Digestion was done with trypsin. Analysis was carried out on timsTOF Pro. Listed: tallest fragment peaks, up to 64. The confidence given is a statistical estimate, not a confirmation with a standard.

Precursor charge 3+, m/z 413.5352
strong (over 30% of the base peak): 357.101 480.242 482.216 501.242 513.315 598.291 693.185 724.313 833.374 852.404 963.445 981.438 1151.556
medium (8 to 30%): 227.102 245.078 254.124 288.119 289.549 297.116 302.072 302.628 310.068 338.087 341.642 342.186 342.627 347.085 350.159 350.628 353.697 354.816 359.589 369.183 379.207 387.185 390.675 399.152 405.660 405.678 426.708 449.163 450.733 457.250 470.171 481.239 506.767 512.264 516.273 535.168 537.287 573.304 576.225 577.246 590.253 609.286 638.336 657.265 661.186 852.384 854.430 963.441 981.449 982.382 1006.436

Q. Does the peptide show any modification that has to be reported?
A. Modifications to report: none.

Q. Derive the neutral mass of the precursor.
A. Neutral mass = 3 × (m/z − 1.00728) = 1237.584 Da.

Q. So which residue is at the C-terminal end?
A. Lysine (K).

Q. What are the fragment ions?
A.
387.185  b4
426.708  y7^2+
449.163  int(DEFG)
480.242  y4
609.286  y5
724.313  y6
852.404  y7
963.441  b9
981.449  y8
1151.556  y10

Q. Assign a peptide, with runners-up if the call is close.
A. SGIEKDEFGEK - 99%

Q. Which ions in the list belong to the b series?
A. b4 and b9.

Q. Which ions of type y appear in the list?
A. y4, y5, y6, y7, y8 and y10.